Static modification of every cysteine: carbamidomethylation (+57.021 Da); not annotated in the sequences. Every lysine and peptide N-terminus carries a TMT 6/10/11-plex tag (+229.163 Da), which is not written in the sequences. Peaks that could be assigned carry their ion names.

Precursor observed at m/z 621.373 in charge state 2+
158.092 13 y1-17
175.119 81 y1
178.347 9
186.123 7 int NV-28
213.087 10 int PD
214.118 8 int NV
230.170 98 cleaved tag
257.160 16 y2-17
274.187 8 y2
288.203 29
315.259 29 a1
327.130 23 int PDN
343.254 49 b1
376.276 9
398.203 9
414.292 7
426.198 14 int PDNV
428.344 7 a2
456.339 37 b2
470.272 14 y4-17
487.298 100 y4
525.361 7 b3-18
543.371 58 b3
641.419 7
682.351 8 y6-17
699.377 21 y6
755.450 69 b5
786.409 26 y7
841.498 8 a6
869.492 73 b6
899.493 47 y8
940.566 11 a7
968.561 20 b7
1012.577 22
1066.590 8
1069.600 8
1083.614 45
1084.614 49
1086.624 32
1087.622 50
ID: LLSPDNVVR [99%]
Calculated monoisotopic mass: 1240.7342 Da
Explained intensity: 75%
Bond coverage: 7 of 8
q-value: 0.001
Order not shown by the fragments: P4-D5

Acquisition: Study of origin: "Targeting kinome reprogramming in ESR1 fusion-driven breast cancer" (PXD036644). The study's record names Homo sapiens and Mus musculus. Conditions of this sample: material: patient-derived xenograft tumor; clinical group: ER-positive breast cancer; fraction: 05. Digestion enzyme: trypsin. The fragmentation method was HCD, and the measurements were made on LTQ Orbitrap.